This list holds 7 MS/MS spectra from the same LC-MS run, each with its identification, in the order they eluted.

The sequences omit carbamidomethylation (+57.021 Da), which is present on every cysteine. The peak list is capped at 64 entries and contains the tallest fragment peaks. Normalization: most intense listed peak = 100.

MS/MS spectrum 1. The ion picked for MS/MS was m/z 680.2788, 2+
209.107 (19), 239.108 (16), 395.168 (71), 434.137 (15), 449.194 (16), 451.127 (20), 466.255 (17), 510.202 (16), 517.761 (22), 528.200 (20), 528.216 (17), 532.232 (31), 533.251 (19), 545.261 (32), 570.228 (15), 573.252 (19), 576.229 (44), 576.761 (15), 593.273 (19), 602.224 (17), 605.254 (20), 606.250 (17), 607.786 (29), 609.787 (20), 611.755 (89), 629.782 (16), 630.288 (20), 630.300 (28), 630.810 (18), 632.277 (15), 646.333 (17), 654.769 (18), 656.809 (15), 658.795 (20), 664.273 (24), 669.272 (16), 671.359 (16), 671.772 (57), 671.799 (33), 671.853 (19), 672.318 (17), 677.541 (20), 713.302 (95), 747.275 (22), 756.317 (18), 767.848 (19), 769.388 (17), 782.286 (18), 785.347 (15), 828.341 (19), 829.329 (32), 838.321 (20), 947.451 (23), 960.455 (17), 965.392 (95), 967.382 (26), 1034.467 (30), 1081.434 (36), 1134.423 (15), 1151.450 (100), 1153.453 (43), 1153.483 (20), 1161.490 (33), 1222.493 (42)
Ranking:
1. HAADHDTYGCGR, probability 99%
Chemical formula: C54H78N20O20S
Monoisotopic mass: 1358.5422 Da
Matched intensity: 39%
Residues the ladder does not order: A3-D4, T7-Y8, G9-R12
Ions assigned:
209.107 19 b2
239.108 16 ?
395.168 71 b4
434.137 15 ?
449.194 16 y4
451.127 20 ?
466.255 17 ?
510.202 16 ?
517.761 22 ?
528.200 20 ?
528.216 17 ?
532.232 31 b5
533.251 19 ?
545.261 32 ?
570.228 15 ?
573.252 19 ?
576.229 44 y10^2+
576.761 15 ?
593.273 19 ?
602.224 17 ?
605.254 20 ?
606.250 17 ?
607.786 29 ?
609.787 20 ?
611.755 89 y11^2+
629.782 16 ?
630.288 20 ?
630.300 28 ?
630.810 18 ?
632.277 15 ?
646.333 17 ?
654.769 18 ?
656.809 15 ?
658.795 20 ?
664.273 24 ?
669.272 16 ?
671.359 16 ?
671.772 57 prec-17^2+
671.799 33 ?
671.853 19 ?
672.318 17 ?
677.541 20 ?
713.302 95 y6
747.275 22 ?
756.317 18 ?
767.848 19 ?
769.388 17 ?
782.286 18 ?
785.347 15 ?
828.341 19 y7
829.329 32 ?
838.321 20 ?
947.451 23 ?
960.455 17 ?
965.392 95 y8
967.382 26 ?
1034.467 30 ?
1081.434 36 ?
1134.423 15 y10-17
1151.450 100 y10
1153.453 43 ?
1153.483 20 ?
1161.490 33 ?
1222.493 42 y11

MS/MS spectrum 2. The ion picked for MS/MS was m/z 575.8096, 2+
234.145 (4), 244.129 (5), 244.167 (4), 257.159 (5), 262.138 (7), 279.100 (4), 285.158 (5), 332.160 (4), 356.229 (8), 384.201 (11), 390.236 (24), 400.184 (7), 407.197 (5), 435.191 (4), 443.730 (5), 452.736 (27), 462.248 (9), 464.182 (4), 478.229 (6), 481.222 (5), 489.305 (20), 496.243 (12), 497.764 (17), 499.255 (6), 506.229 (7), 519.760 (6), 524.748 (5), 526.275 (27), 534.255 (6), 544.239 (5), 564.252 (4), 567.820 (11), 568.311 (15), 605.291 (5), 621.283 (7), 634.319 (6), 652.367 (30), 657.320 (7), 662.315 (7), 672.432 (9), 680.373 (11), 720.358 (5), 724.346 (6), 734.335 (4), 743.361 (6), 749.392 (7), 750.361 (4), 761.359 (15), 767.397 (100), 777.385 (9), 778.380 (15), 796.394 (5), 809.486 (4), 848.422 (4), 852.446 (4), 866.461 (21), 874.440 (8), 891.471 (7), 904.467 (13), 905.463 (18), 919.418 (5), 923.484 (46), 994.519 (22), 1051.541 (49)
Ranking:
1. VGAGVDYVKDK, probability 99%
Chemical formula: C51H83N13O17
Monoisotopic mass: 1149.6030 Da
Matched intensity: 60%
Residues the ladder does not order: D10-K11
Ions assigned:
234.145 4 ?
244.129 5 y2-18
244.167 4 ?
257.159 5 a4
262.138 7 y2
279.100 4 int(DY)
285.158 5 b4
332.160 4 ?
356.229 8 ?
384.201 11 y6^2+
390.236 24 y3
400.184 7 ?
407.197 5 ?
435.191 4 int(GVDY)
443.730 5 ?
452.736 27 ?
462.248 9 y8^2+
464.182 4 ?
478.229 6 ?
481.222 5 ?
489.305 20 y4
496.243 12 ?
497.764 17 y9^2+
499.255 6 b6
506.229 7 ?
519.760 6 ?
524.748 5 ?
526.275 27 y10^2+
534.255 6 ?
544.239 5 ?
564.252 4 ?
567.820 11 ?
568.311 15 ?
605.291 5 ?
621.283 7 ?
634.319 6 a7
652.367 30 y5
657.320 7 ?
662.315 7 b7
672.432 9 ?
680.373 11 ?
720.358 5 ?
724.346 6 ?
734.335 4 ?
743.361 6 ?
749.392 7 y6-18
750.361 4 y6-17
761.359 15 ?
767.397 100 y6
777.385 9 ?
778.380 15 ?
796.394 5 ?
809.486 4 ?
848.422 4 ?
852.446 4 ?
866.461 21 y7
874.440 8 ?
891.471 7 ?
904.467 13 ?
905.463 18 y8-18
919.418 5 ?
923.484 46 y8
994.519 22 y9
1051.541 49 y10

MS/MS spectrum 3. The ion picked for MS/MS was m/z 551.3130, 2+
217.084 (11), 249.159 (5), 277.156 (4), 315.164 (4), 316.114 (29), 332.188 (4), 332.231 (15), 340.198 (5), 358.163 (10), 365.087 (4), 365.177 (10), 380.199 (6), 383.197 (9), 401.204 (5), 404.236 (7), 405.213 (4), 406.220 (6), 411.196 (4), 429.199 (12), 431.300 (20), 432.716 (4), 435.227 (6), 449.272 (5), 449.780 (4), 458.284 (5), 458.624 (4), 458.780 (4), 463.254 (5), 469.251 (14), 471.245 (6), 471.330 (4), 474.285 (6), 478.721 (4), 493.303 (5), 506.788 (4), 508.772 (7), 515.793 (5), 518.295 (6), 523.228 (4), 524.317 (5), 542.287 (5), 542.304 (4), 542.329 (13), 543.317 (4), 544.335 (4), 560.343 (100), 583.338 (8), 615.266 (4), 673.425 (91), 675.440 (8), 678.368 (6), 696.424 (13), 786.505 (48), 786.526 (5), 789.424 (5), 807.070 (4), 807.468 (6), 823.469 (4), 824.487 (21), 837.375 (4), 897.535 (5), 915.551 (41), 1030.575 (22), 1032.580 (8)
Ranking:
1. ADELIEVGKK, probability 99%
Chemical formula: C48H84N12O17
Monoisotopic mass: 1100.6077 Da
Matched intensity: 65%
Residues the ladder does not order: G8-K10
Ions assigned:
217.084 11 ?
249.159 5 ?
277.156 4 ?
315.164 4 ?
316.114 29 b3
332.188 4 ?
332.231 15 y3
340.198 5 ?
358.163 10 int(DEL)
365.087 4 ?
365.177 10 ?
380.199 6 ?
383.197 9 ?
401.204 5 a4
404.236 7 ?
405.213 4 ?
406.220 6 ?
411.196 4 ?
429.199 12 b4
431.300 20 y4
432.716 4 ?
435.227 6 ?
449.272 5 y8-18^2+
449.780 4 ?
458.284 5 y8^2+
458.624 4 ?
458.780 4 ?
463.254 5 ?
469.251 14 b9-18^2+
471.245 6 int(DELI)
471.330 4 ?
474.285 6 ?
478.721 4 ?
493.303 5 ?
506.788 4 y9-18^2+
508.772 7 ?
515.793 5 y9^2+
518.295 6 ?
523.228 4 ?
524.317 5 ?
542.287 5 b5
542.304 4 prec-18^2+
542.329 13 y5-18
543.317 4 y5-17
544.335 4 ?
560.343 100 y5
583.338 8 ?
615.266 4 ?
673.425 91 y6
675.440 8 ?
678.368 6 ?
696.424 13 ?
786.505 48 y7
786.526 5 ?
789.424 5 ?
807.070 4 ?
807.468 6 ?
823.469 4 ?
824.487 21 ?
837.375 4 ?
897.535 5 y8-18
915.551 41 y8
1030.575 22 y9
1032.580 8 ?

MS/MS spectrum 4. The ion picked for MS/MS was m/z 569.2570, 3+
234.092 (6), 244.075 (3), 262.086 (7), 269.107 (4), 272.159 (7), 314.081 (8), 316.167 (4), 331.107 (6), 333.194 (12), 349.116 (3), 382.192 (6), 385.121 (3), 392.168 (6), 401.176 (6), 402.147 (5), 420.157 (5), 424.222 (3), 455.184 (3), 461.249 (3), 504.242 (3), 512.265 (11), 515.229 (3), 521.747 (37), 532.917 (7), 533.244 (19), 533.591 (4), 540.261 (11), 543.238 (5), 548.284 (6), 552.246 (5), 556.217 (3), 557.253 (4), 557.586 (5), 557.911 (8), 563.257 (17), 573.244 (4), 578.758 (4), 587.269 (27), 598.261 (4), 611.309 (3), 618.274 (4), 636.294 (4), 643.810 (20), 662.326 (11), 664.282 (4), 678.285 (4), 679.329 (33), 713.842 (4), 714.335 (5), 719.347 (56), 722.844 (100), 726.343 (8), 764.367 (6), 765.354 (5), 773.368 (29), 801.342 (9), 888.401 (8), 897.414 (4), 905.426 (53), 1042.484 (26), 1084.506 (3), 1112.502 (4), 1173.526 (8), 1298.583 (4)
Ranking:
1. CTSAIMHWGNSQWK, probability 99%
Chemical formula: C74H108N22O21S2
Monoisotopic mass: 1704.7501 Da
Matched intensity: 82%
Residues the ladder does not order: W13-K14
Ions assigned:
234.092 6 a2
244.075 3 b2-18
262.086 7 b2
269.107 4 int(MH)
272.159 7 int(SAI)
314.081 8 ?
316.167 4 y2-17
331.107 6 b3-18
333.194 12 y2
349.116 3 b3
382.192 6 int(IMH)
385.121 3 ?
392.168 6 b7-18^2+
401.176 6 b7^2+
402.147 5 b4-18
420.157 5 b4
424.222 3 ?
455.184 3 int(MHW)
461.249 3 y3
504.242 3 ?
512.265 11 ?
515.229 3 b5-18
521.747 37 y8^2+
532.917 7 ?
533.244 19 b5
533.591 4 ?
540.261 11 ?
543.238 5 ?
548.284 6 y4
552.246 5 ?
556.217 3 ?
557.253 4 ?
557.586 5 ?
557.911 8 ?
563.257 17 prec-18^3+
573.244 4 ?
578.758 4 y9-17^2+
587.269 27 y9^2+
598.261 4 ?
611.309 3 ?
618.274 4 ?
636.294 4 ?
643.810 20 y10^2+
662.326 11 y5
664.282 4 b6
678.285 4 b12-18^2+
679.329 33 y11^2+
713.842 4 y12-18^2+
714.335 5 y12-17^2+
719.347 56 y6
722.844 100 y12^2+
726.343 8 ?
764.367 6 y13-18^2+
765.354 5 ?
773.368 29 y13^2+
801.342 9 b7
888.401 8 y7-17
897.414 4 ?
905.426 53 y7
1042.484 26 y8
1084.506 3 ?
1112.502 4 ?
1173.526 8 y9
1298.583 4 ?

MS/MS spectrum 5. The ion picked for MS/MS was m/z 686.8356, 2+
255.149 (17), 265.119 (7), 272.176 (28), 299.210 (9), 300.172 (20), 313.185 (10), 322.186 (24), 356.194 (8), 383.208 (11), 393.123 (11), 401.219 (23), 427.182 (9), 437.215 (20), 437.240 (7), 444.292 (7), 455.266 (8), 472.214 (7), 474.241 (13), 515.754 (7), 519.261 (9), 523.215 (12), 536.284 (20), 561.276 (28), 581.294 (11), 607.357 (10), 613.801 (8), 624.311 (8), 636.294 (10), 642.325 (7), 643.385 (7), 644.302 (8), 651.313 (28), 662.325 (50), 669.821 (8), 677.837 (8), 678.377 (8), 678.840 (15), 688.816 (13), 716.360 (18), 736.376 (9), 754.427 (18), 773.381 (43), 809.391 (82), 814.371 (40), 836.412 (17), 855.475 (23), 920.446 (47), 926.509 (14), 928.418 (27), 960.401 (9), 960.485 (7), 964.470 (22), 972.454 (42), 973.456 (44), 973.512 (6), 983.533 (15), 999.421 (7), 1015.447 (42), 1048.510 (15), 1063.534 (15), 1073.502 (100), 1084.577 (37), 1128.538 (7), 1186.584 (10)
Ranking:
1. WLTYFTSGQNR, probability 99%
Chemical formula: C63H89N17O18
Monoisotopic mass: 1371.6571 Da
Matched intensity: 37%
Residues the ladder does not order: G8-R11
Ions assigned:
255.149 17 ?
265.119 7 ?
272.176 28 a2
299.210 9 ?
300.172 20 b2
313.185 10 ?
322.186 24 ?
356.194 8 ?
383.208 11 b3-18
393.123 11 ?
401.219 23 b3
427.182 9 ?
437.215 20 ?
437.240 7 ?
444.292 7 ?
455.266 8 ?
472.214 7 ?
474.241 13 y4
515.754 7 ?
519.261 9 ?
523.215 12 ?
536.284 20 ?
561.276 28 y5
581.294 11 ?
607.357 10 ?
613.801 8 ?
624.311 8 ?
636.294 10 ?
642.325 7 ?
643.385 7 ?
644.302 8 ?
651.313 28 ?
662.325 50 y6
669.821 8 ?
677.837 8 prec-18^2+
678.377 8 ?
678.840 15 ?
688.816 13 ?
716.360 18 ?
736.376 9 ?
754.427 18 ?
773.381 43 ?
809.391 82 y7
814.371 40 ?
836.412 17 ?
855.475 23 ?
920.446 47 ?
926.509 14 ?
928.418 27 ?
960.401 9 ?
960.485 7 ?
964.470 22 ?
972.454 42 y8
973.456 44 y8 13C
973.512 6 ?
983.533 15 ?
999.421 7 ?
1015.447 42 ?
1048.510 15 ?
1063.534 15 ?
1073.502 100 y9
1084.577 37 ?
1128.538 7 ?
1186.584 10 y10

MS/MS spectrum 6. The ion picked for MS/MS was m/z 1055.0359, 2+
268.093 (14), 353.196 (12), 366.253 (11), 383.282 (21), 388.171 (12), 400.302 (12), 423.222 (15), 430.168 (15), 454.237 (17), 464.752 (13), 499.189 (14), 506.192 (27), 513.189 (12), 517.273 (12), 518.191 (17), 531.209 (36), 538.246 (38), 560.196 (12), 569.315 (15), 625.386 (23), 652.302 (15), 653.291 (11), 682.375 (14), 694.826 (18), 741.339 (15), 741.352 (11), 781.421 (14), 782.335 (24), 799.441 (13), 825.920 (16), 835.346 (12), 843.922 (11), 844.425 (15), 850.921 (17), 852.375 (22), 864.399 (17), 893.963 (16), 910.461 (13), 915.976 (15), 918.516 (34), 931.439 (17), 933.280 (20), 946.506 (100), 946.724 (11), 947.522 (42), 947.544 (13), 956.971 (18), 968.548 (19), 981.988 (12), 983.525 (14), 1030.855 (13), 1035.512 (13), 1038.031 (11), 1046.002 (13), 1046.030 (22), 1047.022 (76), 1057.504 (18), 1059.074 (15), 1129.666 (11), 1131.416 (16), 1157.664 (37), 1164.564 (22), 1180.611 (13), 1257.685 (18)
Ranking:
1. RILNQSSFPITAENDFEK, probability 99%
Chemical formula: C93H145N25O31
Monoisotopic mass: 2108.0538 Da
Matched intensity: 32%
Residues the ladder does not order: R1-L3, N4-Q5, P9-T11, A12-E13, F16-E17
Ions assigned:
268.093 14 ?
353.196 12 ?
366.253 11 b3-17
383.282 21 b3
388.171 12 ?
400.302 12 ?
423.222 15 y3
430.168 15 ?
454.237 17 ?
464.752 13 ?
499.189 14 ?
506.192 27 ?
513.189 12 ?
517.273 12 ?
518.191 17 ?
531.209 36 ?
538.246 38 y4
560.196 12 ?
569.315 15 ?
625.386 23 b5
652.302 15 y5
653.291 11 ?
682.375 14 ?
694.826 18 ?
741.339 15 ?
741.352 11 ?
781.421 14 b7-18
782.335 24 ?
799.441 13 b7
825.920 16 ?
835.346 12 y7-17
843.922 11 b15^2+
844.425 15 b15^2+ 13C
850.921 17 ?
852.375 22 y7
864.399 17 ?
893.963 16 ?
910.461 13 ?
915.976 15 ?
918.516 34 a8
931.439 17 ?
933.280 20 ?
946.506 100 b8
946.724 11 ?
947.522 42 ?
947.544 13 ?
956.971 18 ?
968.548 19 ?
981.988 12 b17^2+
983.525 14 ?
1030.855 13 ?
1035.512 13 ?
1038.031 11 ?
1046.002 13 ?
1046.030 22 prec-18^2+
1047.022 76 ?
1057.504 18 ?
1059.074 15 ?
1129.666 11 ?
1131.416 16 ?
1157.664 37 ?
1164.564 22 ?
1180.611 13 ?
1257.685 18 b11

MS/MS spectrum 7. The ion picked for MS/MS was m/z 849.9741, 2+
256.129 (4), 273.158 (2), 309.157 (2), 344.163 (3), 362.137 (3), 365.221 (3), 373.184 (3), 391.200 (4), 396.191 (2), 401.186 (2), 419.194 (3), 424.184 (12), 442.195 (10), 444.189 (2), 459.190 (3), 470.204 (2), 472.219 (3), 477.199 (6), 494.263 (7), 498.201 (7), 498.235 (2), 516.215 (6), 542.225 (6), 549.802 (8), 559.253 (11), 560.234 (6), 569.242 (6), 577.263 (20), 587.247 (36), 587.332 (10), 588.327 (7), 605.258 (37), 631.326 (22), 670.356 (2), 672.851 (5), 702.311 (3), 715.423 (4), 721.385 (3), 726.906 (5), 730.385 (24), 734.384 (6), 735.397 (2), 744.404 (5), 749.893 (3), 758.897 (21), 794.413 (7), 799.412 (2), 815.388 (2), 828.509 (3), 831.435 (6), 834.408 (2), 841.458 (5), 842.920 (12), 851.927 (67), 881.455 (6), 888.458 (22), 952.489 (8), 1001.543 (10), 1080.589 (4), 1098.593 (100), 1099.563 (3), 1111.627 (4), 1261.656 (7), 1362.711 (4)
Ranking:
1. VFLNNPDALKPAFPR, probability 90%
Chemical formula: C80H123N21O20
Monoisotopic mass: 1697.9253 Da
Matched intensity: 5%
Residues the ladder does not order: V1-F2, P6-A8, P11-R15
Ions assigned:
256.129 4 ?
273.158 2 ?
309.157 2 ?
344.163 3 ?
362.137 3 ?
365.221 3 ?
373.184 3 ?
391.200 4 ?
396.191 2 ?
401.186 2 ?
419.194 3 ?
424.184 12 ?
442.195 10 ?
444.189 2 ?
459.190 3 ?
470.204 2 ?
472.219 3 ?
477.199 6 ?
494.263 7 ?
498.201 7 ?
498.235 2 ?
516.215 6 ?
542.225 6 ?
549.802 8 ?
559.253 11 ?
560.234 6 ?
569.242 6 ?
577.263 20 ?
587.247 36 ?
587.332 10 y5
588.327 7 ?
605.258 37 ?
631.326 22 ?
670.356 2 y12^2+
672.851 5 ?
702.311 3 ?
715.423 4 y6
721.385 3 ?
726.906 5 y13^2+
730.385 24 ?
734.384 6 ?
735.397 2 ?
744.404 5 ?
749.893 3 ?
758.897 21 ?
794.413 7 ?
799.412 2 ?
815.388 2 ?
828.509 3 y7
831.435 6 ?
834.408 2 ?
841.458 5 prec-17^2+
842.920 12 ?
851.927 67 ?
881.455 6 ?
888.458 22 ?
952.489 8 ?
1001.543 10 ?
1080.589 4 ?
1098.593 100 ?
1099.563 3 ?
1111.627 4 y10
1261.656 7 ?
1362.711 4 ?

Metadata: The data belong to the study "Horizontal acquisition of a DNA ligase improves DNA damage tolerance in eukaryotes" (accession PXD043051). The sample analysed here came from Adineta vaga. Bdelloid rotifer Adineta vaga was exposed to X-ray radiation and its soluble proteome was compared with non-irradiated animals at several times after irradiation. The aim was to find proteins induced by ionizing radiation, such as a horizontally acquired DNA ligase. Recorded for this sample: material: whole animal soluble protein extract. For digestion, trypsin was used. Data acquired on timsTOF Pro.